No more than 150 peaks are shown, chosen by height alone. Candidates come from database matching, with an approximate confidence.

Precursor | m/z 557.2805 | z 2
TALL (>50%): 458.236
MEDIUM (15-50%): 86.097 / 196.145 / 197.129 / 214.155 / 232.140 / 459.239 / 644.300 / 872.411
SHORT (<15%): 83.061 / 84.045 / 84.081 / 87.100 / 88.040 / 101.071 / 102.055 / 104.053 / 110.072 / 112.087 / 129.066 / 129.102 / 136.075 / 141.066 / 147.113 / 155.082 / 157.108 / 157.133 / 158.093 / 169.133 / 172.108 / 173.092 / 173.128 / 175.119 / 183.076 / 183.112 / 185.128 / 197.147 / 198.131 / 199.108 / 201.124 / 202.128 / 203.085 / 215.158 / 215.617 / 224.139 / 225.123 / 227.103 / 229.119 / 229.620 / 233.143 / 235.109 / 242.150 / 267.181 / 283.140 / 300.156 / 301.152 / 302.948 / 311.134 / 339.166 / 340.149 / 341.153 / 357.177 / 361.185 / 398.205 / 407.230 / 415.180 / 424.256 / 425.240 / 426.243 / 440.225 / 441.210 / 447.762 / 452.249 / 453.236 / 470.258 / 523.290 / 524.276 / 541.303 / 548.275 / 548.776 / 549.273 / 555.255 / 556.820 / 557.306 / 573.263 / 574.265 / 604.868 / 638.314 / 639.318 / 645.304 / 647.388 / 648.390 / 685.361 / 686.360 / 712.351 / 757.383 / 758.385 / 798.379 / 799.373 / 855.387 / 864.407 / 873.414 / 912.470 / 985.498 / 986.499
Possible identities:
  QLDIADPEGR [confident, 99%]
Chemical formula: C46H76N14O18
Cleavages seen: 9 of 9
Taxon: Frankia alni
Observed mass: 1112.546 Da
Peak assignments: y1+ 175.119, y2+ 232.140, y3+ 361.185, y4+ 458.236, y5+ 573.263, y6+ 644.300, y7+ 757.383, y8+ 872.411, y9+ 985.498, b2+ 242.150, b3+ 357.177, b4+ 470.258, b5+ 541.303, y1-H2O+ 157.108, y1-NH3+ 158.093, y4-H2O+ 440.225, y4-NH3+ 441.210, y5-H2O+ 555.255, y8-NH3+ 855.387, b2-H2O+ 224.139, b2-NH3+ 225.123, b3-H2O+ 339.166, b3-NH3+ 340.149, b4-H2O+ 452.249, b4-NH3+ 453.236, b5-H2O+ 523.290, b5-NH3+ 524.276, b6-H2O+ 638.314, b8-H2O+ 864.407, a1+ 101.071, a2+ 214.155, precursor-H2O++ 548.275, internal IA-CO 157.133, internal IA 185.128, internal PE-CO 199.108, internal LD-CO 201.124, internal PE 227.103, internal LD 229.119, internal DIA 300.156, internal DIAD 415.180, immonium E-H2O 84.045, immonium L/I 86.097, immonium D 88.040, immonium E 102.055, immonium R-NH3 112.087, immonium L/I 13C 87.100, internal LD-CO 13C 202.128, a2+ 13C 215.158, y2+ 13C 233.143, b3-NH3+ 13C 341.153, y4+ 13C 459.239, precursor-H2O++ 13C 548.776, precursor-H2O++ 13C2 549.273, y5+ 13C 574.265, b6-H2O+ 13C 639.318, y6+ 13C 645.304, y7+ 13C 758.385, y8+ 13C 873.414, y9+ 13C 986.499

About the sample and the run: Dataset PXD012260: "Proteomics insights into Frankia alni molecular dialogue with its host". Organism of origin: Frankia alni ACN14a. Sample details: strain: ACN14a. The protease here was trypsin. Acquired on Q Exactive.